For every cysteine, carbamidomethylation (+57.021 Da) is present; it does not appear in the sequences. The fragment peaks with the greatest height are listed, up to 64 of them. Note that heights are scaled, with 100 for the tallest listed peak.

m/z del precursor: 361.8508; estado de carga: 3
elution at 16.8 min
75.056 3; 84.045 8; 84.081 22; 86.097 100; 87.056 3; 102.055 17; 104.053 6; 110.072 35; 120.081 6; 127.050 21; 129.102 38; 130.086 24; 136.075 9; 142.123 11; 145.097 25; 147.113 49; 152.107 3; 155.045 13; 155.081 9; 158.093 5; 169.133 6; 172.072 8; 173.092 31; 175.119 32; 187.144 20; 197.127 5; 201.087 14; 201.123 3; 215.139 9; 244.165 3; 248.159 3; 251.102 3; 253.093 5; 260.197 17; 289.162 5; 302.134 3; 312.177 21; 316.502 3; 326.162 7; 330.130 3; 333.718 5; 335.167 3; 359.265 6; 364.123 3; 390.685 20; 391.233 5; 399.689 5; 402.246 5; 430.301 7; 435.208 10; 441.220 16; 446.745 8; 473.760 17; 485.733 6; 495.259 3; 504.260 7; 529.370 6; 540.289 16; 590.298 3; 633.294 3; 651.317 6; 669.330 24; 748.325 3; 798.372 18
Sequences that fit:
1) LTAEEVEHR (99%)
PTMs: none; Formula: C45H74N14O17; Calculated mass: 1082.5356 Da; Bonds covered: 8 of 8; Stretches of unproven order: none
What each peak is: immonium E-H2O 84.045, immonium L/I 86.097, immonium E 102.055, immonium H 110.072, TA-CO internal 145.097, TA-H2O internal 155.081, y1-NH3 158.093, TA internal 173.092, y1 175.119, a2 187.144, b2-H2O 197.127, AE internal 201.087, b2 215.139, TAE internal 302.134, y2 312.177, y5-H2O++ 326.162, AEE internal 330.130, y5++ 335.167, y6-H2O++ 390.685, y6++ 399.689, y7++ 435.208, y3 441.220, y8++ 485.733, y4 540.289, y5-H2O 651.317, y5 669.330, y6 798.372

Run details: Digestion: trypsin. Measured on Q Exactive HF.